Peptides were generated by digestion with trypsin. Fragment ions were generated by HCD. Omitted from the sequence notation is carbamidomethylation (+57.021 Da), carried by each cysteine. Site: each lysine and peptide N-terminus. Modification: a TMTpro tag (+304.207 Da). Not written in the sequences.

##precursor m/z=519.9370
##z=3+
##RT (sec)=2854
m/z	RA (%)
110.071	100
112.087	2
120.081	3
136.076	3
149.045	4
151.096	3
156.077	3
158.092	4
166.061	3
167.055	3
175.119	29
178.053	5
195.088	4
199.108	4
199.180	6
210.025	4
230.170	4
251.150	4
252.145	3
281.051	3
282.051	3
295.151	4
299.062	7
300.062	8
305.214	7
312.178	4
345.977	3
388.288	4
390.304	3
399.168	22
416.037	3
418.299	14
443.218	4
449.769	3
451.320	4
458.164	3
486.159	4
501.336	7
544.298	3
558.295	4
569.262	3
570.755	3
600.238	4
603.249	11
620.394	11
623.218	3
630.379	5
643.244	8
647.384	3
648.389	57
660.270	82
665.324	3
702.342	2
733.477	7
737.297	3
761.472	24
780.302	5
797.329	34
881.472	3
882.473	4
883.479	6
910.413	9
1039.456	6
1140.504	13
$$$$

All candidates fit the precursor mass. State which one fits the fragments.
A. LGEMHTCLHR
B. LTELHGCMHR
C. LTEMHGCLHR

B: LTELHGCMHR.

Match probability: 0.99
Peak labels:
immonium H: 110.071
immonium R-NH3: 112.087
y1-NH3: 158.092
y1: 175.119
internal HG: 195.088
internal LH: 251.150
y2-NH3: 295.151
whole tag: 305.214
y2: 312.178
a1: 390.304
y6^2: 399.168
b1: 418.299
y3: 443.218
b5^2: 449.769
internal HGCM: 486.159
b2-H2O: 501.336
b7^2: 558.295
y9^2: 570.755
y4: 603.249
a3: 620.394
b3-H2O: 630.379
y5-NH3: 643.244
b3: 648.389
y5: 660.270
a4: 733.477
b4: 761.472
y6-NH3: 780.302
y6: 797.329
y7: 910.413
y8: 1039.456
y9: 1140.504